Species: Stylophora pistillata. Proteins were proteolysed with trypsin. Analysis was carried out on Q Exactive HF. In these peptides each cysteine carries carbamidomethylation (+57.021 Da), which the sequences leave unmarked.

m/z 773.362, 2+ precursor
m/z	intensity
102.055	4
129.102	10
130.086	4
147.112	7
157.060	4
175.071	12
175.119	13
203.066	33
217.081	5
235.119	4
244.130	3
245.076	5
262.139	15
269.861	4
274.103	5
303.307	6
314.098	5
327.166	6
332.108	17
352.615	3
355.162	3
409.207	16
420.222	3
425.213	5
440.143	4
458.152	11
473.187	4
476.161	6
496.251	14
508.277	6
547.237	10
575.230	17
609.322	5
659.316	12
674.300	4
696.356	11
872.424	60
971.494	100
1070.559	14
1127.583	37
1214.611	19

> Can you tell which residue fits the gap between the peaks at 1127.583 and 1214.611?
A gap of 87.028 fits serine (S), residue mass 87.032.

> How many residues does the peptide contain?
Its length is 14 residues.

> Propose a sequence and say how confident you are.
SDESGVVVNYASYR, 99%

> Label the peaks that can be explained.
- E immonium, 102.06
- a2, 175.07
- y1, 175.12
- b2, 203.07
- int ES, 217.08
- int SGV, 244.13
- int DE, 245.08
- int ESG, 274.10
- b3-H2O, 314.10
- b3, 332.11
- y3, 425.21
- b5-H2O, 458.15
- b5, 476.16
- y4, 496.25
- a6, 547.24
- b6, 575.23
- y5, 659.32
- b7, 674.30
- y7, 872.42
- y8, 971.49
- y9, 1070.56
- y10, 1127.58
- y11, 1214.61